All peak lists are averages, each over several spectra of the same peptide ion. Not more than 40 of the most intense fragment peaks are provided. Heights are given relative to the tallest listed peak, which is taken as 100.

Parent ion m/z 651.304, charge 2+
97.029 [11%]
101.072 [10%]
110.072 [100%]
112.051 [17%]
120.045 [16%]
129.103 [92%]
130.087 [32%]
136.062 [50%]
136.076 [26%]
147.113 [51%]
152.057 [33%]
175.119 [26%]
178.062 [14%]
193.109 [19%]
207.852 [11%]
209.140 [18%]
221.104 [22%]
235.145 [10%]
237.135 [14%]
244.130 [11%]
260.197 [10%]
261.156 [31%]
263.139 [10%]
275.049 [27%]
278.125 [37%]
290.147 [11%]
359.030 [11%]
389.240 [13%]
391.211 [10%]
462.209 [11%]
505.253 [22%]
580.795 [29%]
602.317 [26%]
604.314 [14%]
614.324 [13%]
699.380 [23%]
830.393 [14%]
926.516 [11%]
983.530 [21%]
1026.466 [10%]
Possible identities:
1. TH[+79.9663]GLNPNNLNK, probability 99%
Molecular formula: C51H85N18O20P
Theoretical neutral mass: 1300.5925 Da
Share of listed intensity explained: 40%
Backbone bonds with an ion: 5 of 10
Protein's organism: Escherichia coli
Stretches of unproven order: T1-H2, L4-N5, P6-L9
Peaks accounted for: {"110.072": "Imm-H", "129.103": "y1-H2O", "130.087": "y1-NH3", "147.113": "y1", "244.130": "y2-NH3", "261.156": "y2", "699.380": "y6", "926.516": "y8", "983.530": "y9"}

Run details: The sample originates from Escherichia coli. Tandem mass spectra were obtained by HCD.